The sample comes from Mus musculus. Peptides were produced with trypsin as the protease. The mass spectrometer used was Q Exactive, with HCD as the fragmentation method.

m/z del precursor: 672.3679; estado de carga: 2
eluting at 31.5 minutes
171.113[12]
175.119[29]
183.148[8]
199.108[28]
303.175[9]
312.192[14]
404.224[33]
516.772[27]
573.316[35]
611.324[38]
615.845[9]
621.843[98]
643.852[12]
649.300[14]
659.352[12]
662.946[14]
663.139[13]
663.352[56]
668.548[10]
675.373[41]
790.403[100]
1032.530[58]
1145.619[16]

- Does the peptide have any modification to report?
  The answer is yes: a diglycine remnant of ubiquitin on K4.

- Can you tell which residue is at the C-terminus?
  Residue: arginine (R).

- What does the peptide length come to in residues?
  Peptide length = 11 residues.

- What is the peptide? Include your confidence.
  TPLK(+114.04)DSAITQR 99%

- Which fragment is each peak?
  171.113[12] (a2)
175.119[29] (y1)
183.148[8] (?)
199.108[28] (b2)
303.175[9] (y2)
312.192[14] (b3)
404.224[33] (y3)
516.772[27] (y8^2)
573.316[35] (y9^2)
611.324[38] (?)
615.845[9] (?)
621.843[98] (y10^2)
643.852[12] (?)
649.300[14] (?)
659.352[12] (?)
662.946[14] (?)
663.139[13] (?)
663.352[56] (parent-H2O^2)
668.548[10] (?)
675.373[41] (y6)
790.403[100] (y7)
1032.530[58] (y8)
1145.619[16] (y9)

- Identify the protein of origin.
  tRNA N6-adenosine threonylcarbamoyltransferase (Osgep, Q8BWU5), residues 313 to 323.

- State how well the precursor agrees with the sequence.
  Error +0.6 ppm vs. calculated m/z 672.3675.

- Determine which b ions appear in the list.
  b2 and b3.

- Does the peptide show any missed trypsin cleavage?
  Zero.